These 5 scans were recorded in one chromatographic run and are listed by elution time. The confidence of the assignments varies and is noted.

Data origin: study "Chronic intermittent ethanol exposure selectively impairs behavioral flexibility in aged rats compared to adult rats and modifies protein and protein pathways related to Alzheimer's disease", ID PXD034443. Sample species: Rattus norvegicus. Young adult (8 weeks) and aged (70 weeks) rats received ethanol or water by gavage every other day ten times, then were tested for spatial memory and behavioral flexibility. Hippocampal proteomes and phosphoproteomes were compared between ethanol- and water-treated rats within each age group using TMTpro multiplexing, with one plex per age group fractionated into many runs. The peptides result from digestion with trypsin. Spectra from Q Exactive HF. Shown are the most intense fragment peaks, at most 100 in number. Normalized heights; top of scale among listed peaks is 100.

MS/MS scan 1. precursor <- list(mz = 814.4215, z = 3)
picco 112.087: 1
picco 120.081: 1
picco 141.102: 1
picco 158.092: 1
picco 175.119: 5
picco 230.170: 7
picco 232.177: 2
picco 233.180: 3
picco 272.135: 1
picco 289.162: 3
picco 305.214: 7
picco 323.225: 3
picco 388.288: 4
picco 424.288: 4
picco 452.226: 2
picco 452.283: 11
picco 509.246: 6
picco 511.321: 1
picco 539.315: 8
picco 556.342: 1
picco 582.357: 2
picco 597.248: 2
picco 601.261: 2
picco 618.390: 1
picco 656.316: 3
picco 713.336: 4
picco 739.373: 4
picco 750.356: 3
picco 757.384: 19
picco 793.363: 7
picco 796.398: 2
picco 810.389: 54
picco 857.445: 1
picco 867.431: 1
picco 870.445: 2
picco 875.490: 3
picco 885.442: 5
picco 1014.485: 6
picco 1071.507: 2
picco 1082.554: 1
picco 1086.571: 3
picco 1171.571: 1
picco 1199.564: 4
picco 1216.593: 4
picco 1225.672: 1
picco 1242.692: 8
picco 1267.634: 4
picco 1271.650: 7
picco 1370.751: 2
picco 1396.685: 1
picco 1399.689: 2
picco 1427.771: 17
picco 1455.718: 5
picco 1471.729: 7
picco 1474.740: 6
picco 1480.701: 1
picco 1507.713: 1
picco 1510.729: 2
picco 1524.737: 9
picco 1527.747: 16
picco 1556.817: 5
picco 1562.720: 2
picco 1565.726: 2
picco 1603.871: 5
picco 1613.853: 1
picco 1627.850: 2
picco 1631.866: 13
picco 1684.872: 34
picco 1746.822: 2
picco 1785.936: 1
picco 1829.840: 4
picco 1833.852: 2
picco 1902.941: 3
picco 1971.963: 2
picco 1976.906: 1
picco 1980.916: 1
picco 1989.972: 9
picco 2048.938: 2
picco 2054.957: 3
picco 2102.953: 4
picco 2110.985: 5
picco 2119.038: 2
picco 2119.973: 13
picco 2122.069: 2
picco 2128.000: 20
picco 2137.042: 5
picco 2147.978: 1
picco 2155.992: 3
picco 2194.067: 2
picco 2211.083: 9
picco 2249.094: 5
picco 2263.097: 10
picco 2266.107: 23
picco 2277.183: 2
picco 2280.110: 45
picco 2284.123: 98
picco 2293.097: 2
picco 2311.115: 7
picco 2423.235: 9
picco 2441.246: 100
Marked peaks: 112.087 = Imm-R-NH3 | 120.081 = Imm-F | 158.092 = y1-NH3 | 175.119 = y1 | 272.135 = y3-NH3 | 289.162 = y3 | 305.214 = intact tag | 424.288 = a1 | 452.226 = y4 | 452.283 = b1 | 509.246 = y5 | 511.321 = a2 | 539.315 = b2 | 618.390 = int. GQK(+304.21) | 656.316 = y6 | 713.336 = y7 | 739.373 = b3-H2O | 757.384 = b3 | 793.363 = y8-NH3 | 796.398 = b4-H2O | 810.389 = y8 | 857.445 = a5 | 867.431 = b5-H2O | 885.442 = b5 | 1014.485 = b6 | 1071.507 = b7 | 1171.571 = a8 | 1199.564 = b8 | 1225.672 = y9-NH3 | 1242.692 = y9 | 1370.751 = y10 | 1427.771 = y11 | 1556.817 = y12 | 1603.871 = a9 | 1613.853 = b9-H2O | 1627.850 = y13 | 1631.866 = b9 | 1684.872 = y14 | 1785.936 = b11 | 1902.941 = y15 | 1971.963 = y16-H2O | 1989.972 = y16 | 2441.246 = precursor
Likeliest peptide: (+304.21)-FSW(+31.99)GAEGQK(+304.21)PGFGYGGR
ID confidence: 90%
PTMs: a TMTpro tag on the N-terminus, dioxidation on W3 and a TMTpro tag on K9 | Elemental formula: C99[13C]14H163N25[15N]4O31 | Precursor mass error: +0.2 ppm | Source protein: Myelin basic protein (Mbp, P02688)

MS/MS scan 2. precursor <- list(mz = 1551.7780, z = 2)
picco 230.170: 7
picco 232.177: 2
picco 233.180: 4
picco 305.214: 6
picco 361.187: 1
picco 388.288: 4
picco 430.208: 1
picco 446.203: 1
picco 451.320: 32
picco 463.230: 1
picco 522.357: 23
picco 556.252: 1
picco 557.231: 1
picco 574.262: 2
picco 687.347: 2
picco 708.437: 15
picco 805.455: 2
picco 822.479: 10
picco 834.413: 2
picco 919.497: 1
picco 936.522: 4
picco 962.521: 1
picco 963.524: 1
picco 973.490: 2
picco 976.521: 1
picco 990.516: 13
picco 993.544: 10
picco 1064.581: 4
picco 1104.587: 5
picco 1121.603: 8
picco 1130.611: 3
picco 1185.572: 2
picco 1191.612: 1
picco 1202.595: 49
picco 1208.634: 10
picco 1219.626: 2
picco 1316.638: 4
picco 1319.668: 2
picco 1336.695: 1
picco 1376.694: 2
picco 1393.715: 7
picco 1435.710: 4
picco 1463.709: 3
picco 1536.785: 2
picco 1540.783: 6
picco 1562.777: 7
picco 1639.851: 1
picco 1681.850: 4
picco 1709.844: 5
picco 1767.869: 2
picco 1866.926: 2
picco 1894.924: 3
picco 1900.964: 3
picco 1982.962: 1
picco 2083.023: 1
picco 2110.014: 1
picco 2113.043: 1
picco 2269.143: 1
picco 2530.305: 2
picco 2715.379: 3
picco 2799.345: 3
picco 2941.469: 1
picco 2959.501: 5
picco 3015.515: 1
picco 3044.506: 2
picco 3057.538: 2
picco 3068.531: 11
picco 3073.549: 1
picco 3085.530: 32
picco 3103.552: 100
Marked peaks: 305.214 = intact tag | 361.187 = int. NFV | 430.208 = int. PFGQ | 446.203 = b5 | 451.320 = y1 | 522.357 = y2 | 556.252 = b6-H2O | 557.231 = b6-NH3 | 574.262 = b6 | 687.347 = b7 | 708.437 = y3 | 805.455 = y4-NH3 | 822.479 = y4 | 834.413 = b8 | 919.497 = y5-NH3 | 936.522 = y5 | 962.521 = a9 | 973.490 = b9-NH3 | 976.521 = y6-NH3 | 990.516 = b9 | 993.544 = y6 | 1064.581 = y7 | 1121.603 = y8 | 1185.572 = b11-NH3 | 1191.612 = y9-NH3 | 1202.595 = b11 | 1208.634 = y9 | 1316.638 = b12 | 1319.668 = y10-NH3 | 1336.695 = y10 | 1376.694 = y11-NH3 | 1393.715 = y11 | 1435.710 = a13 | 1463.709 = b13 | 1540.783 = y12 | 1562.777 = b14 | 1639.851 = y13 | 1681.850 = a15 | 1709.844 = b15 | 1866.926 = a17 | 1894.924 = b17 | 1900.964 = y15 | 2110.014 = b20 | 2113.043 = y17 | 2269.143 = y18 | 2941.469 = y24-NH3 | 3015.515 = y25
Likeliest peptide: SGPFGQIFRPDNFVFGQSGAGNNWAK(+304.21)
ID confidence: 99%
PTMs: a TMTpro tag on K26 | Elemental formula: C136[13C]7H205N37[15N]2O39 | Precursor mass error: -0.6 ppm

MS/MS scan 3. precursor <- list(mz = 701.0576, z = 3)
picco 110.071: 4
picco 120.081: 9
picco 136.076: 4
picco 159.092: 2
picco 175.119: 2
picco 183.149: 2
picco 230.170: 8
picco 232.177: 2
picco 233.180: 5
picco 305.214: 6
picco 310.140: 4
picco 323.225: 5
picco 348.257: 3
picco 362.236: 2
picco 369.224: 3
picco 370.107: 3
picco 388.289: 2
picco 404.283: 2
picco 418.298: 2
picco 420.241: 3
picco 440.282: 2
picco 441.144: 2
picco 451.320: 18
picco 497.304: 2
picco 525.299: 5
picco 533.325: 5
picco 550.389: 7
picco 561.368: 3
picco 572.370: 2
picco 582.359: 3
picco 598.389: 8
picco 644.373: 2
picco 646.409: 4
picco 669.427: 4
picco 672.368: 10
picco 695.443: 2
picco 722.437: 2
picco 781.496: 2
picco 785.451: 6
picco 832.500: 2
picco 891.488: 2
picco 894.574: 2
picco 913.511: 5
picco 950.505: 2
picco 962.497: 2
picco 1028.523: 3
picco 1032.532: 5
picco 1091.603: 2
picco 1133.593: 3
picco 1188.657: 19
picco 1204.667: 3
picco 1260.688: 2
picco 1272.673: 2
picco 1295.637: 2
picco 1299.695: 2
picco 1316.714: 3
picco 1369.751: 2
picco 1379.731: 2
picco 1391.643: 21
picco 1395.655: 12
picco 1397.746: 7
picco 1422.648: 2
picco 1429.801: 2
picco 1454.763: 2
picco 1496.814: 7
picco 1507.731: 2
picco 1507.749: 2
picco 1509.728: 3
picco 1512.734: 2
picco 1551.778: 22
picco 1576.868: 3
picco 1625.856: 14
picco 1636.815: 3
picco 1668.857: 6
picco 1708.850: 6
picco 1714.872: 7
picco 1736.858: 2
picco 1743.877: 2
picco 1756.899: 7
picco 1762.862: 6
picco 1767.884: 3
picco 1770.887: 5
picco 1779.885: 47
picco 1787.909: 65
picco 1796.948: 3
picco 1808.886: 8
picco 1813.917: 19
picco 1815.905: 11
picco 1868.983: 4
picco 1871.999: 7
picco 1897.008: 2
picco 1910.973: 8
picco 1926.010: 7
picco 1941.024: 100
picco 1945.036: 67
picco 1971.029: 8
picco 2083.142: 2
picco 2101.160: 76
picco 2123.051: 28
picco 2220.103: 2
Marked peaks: none made
Likeliest peptide: no peptide assigned

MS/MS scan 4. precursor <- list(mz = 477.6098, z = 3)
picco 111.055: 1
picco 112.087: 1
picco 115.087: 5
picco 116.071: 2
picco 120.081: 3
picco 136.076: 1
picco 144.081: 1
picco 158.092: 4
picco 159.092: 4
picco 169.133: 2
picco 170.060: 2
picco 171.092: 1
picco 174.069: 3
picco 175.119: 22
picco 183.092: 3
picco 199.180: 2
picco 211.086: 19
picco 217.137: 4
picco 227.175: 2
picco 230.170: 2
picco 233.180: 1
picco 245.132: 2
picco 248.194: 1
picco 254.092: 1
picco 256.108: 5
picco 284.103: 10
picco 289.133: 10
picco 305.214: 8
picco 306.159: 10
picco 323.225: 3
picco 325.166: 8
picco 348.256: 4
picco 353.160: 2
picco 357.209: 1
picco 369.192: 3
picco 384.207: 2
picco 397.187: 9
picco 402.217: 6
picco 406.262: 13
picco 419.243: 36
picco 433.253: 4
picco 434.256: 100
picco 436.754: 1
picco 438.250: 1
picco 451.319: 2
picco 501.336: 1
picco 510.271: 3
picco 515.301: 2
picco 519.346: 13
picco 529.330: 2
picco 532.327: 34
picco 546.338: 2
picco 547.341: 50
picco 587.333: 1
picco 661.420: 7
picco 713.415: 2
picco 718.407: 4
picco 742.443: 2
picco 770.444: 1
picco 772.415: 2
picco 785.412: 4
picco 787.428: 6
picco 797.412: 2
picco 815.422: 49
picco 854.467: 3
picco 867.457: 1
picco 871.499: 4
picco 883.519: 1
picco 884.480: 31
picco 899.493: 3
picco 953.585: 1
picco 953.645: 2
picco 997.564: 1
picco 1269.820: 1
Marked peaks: 112.087 = Imm-R-NH3 | 158.092 = y1-NH3 | 159.092 = Imm-W | 175.119 = y1 | 199.180 = int. IL-CO | 217.137 = int. LM-CO | 227.175 = int. IL | 245.132 = int. LM | 256.108 = int. S(-18.01)W | 289.133 = y2-NH3 | 305.214 = intact tag | 306.159 = y2 | 353.160 = int. PS(-18.01)W | 369.192 = int. S(-18.01)WI | 402.217 = y3-NH3 | 406.262 = a1 | 419.243 = y3 | 434.256 = b1 | 515.301 = y4-NH3 | 519.346 = a2 | 529.330 = b2-H2O | 532.327 = y4 | 547.341 = b2 | 713.415 = b4 | 718.407 = y5 | 787.428 = y6 | 867.457 = y7-NH3 | 871.499 = a5 | 884.480 = y7 | 899.493 = b5 | 997.564 = y8
Likeliest peptide: (+304.21)-ELPS(-18.01)WILMR
ID confidence: 90%
PTMs: a TMTpro tag on the N-terminus and dehydration on S4 | Elemental formula: C61[13C]7H108N14[15N]2O15S | Precursor mass error: -0.0 ppm

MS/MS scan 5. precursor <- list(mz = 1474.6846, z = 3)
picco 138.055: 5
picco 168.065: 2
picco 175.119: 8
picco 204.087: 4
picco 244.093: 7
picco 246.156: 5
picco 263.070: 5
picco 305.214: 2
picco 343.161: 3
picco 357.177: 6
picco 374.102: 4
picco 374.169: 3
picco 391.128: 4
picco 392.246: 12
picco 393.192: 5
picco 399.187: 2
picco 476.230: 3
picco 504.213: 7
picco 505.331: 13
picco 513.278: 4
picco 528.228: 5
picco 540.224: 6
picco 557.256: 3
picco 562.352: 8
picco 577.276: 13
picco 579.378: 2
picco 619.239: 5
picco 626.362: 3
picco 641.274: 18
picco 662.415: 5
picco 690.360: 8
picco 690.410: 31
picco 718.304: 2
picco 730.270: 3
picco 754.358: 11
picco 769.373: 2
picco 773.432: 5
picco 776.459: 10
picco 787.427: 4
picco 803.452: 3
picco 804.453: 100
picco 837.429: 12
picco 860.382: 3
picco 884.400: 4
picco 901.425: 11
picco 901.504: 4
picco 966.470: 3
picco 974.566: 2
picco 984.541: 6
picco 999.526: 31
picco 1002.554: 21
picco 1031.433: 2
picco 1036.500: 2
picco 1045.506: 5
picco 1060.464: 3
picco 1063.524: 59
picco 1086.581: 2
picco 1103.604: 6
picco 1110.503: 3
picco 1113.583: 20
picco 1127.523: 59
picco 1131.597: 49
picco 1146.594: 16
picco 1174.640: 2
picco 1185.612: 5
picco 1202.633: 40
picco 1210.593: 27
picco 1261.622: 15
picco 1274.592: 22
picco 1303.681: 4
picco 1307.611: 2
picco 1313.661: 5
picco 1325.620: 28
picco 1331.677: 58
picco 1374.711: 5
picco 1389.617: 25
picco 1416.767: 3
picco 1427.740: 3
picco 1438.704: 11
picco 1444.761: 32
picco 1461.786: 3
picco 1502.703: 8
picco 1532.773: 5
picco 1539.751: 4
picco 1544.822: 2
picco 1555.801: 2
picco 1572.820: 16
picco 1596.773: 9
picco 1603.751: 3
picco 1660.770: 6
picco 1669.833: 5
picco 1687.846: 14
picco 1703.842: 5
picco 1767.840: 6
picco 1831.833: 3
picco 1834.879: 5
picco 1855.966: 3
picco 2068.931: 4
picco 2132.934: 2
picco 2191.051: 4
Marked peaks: 175.119 = y1 | 244.093 = int. QD | 246.156 = y2 | 263.070 = int. DM(+15.99) | 305.214 = intact tag | 343.161 = int. NEV | 357.177 = int. LQD | 374.169 = int. FPE | 391.128 = int. QDM(+15.99) | 392.246 = b1 | 399.187 = int. PTEA | 504.213 = int. LQDM(+15.99) | 505.331 = b2 | 528.228 = int. PTEAE | 540.224 = y4 | 562.352 = b3 | 641.274 = y5 | 662.415 = a4 | 690.410 = b4 | 754.358 = y6 | 776.459 = a5 | 787.427 = b5-NH3 | 804.453 = b5 | 884.400 = y7-NH3 | 901.425 = y7 | 901.504 = b6 | 984.541 = b7-H2O | 1002.554 = b7 | 1103.604 = a8 | 1110.503 = y9-NH3 | 1113.583 = b8-H2O | 1127.523 = y9 | 1131.597 = b8 | 1174.640 = a9 | 1185.612 = b9-NH3 | 1202.633 = b9 | 1274.592 = y10 | 1303.681 = a10 | 1313.661 = b10-H2O | 1331.677 = b10 | 1389.617 = y11 | 1416.767 = a11 | 1427.740 = b11-NH3 | 1444.761 = b11 | 1502.703 = y12 | 1544.822 = a12 | 1555.801 = b12-NH3 | 1572.820 = b12 | 1603.751 = y13 | 1660.770 = y14 | 1669.833 = b13-H2O | 1687.846 = b13 | 1831.833 = y16 | 1834.879 = b14 | 2132.934 = y19 | 2191.051 = b17
Likeliest peptide: (+304.21)-SLGQNPTEAELQDM(+15.99)INEVDADGNGTIDFPEFLTMM(+31.99)AR
ID confidence: 50%
Other possibilities: (+304.21)-SLGQNPTEAELQDM(+15.99)INEVDADGNGTIDFPEFLTM(+31.99)MAR 40%
Positional isomers that this scan does not fully resolve.